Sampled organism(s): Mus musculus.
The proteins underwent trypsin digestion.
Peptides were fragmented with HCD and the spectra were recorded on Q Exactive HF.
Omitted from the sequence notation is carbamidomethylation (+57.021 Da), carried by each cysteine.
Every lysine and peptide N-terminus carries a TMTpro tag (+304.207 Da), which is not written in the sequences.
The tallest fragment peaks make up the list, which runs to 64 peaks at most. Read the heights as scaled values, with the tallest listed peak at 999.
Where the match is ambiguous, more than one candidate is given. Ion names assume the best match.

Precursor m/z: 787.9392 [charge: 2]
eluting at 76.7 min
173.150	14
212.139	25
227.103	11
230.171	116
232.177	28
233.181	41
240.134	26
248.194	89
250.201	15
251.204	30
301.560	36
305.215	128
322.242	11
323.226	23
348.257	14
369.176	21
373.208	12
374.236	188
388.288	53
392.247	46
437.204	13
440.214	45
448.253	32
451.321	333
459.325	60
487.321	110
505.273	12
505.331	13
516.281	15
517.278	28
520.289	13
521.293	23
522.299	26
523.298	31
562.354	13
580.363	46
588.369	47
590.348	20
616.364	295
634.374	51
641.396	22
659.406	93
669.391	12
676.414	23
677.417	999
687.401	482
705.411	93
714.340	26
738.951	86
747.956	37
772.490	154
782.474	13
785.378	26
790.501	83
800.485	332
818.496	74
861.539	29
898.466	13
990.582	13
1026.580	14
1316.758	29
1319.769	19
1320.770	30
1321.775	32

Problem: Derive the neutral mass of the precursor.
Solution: 1573.864 Da. Working: subtract the proton mass 1.00728 from the m/z, then multiply by 2.

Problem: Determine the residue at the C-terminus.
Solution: Lysine, symbol K.

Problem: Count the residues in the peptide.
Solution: 8 amino acid residues.

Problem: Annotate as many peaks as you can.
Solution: 677.42 (y3), 687.40 (b4-H3PO4), 451.32 (y1), 800.49 (b5-H3PO4), 616.36 (b3-H3PO4), 772.49 (y4-H2O), 305.22 (cleaved tag), 487.32 (b2-H3PO4), 659.41 (y3-H2O), 738.95 (precursor-H3PO4++), 790.50 (y4), 580.36 (y2), 861.54 (y5), 714.34 (b3), 785.38 (b4), 1026.58 (b7-H3PO4), 990.58 (y6), 562.35 (y2-H2O), 898.47 (b5), 227.10 (int PE)

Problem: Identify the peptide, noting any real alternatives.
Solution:
  S[Phospho]LEAIPEK - near certain

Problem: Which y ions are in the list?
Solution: y1, y2, y3, y4, y5 and y6.